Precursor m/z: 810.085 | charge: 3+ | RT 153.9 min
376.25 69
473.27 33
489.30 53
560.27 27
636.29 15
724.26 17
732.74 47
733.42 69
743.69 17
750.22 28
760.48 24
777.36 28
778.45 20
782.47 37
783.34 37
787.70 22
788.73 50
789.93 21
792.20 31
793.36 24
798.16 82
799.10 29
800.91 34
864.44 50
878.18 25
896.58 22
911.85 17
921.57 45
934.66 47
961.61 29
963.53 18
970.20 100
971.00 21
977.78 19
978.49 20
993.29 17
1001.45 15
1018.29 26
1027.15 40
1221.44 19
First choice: [TMT6plex]-TFAEVTDLDNEVNNM[Oxidation]LK[TMT6plex] selected as M+1
Probability correct: 65%
Alternative assignments: [TMT6plex]-TFAEVTDLDN[Deamidated]EVNNM[Oxidation]LK[TMT6plex], 20%
Either deamidation, or the instrument picked a heavier isotope.
Source protein: Laminin subunit gamma-1 (LAMC1, P11047)
Peak annotations for the first candidate: 376.25 is y1, 489.30 is y2, 636.29 is y3, 724.26 is b11-H2O 2+ or b11-NH3 2+, 732.74 is b11 2+, 777.36 is b5, 782.47 is b12 2+, 864.44 is y5, 896.58 is b14 2+, 963.53 is y6, 970.20 is b15 2+, 1221.44 is b9

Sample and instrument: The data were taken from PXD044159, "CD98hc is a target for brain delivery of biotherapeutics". Sample organism: Homo sapiens. Proteins were digested with trypsin. Tandem mass spectra were obtained on Orbitrap Fusion by means of CID fragmentation. Fragment tolerance: 0.5 m/z.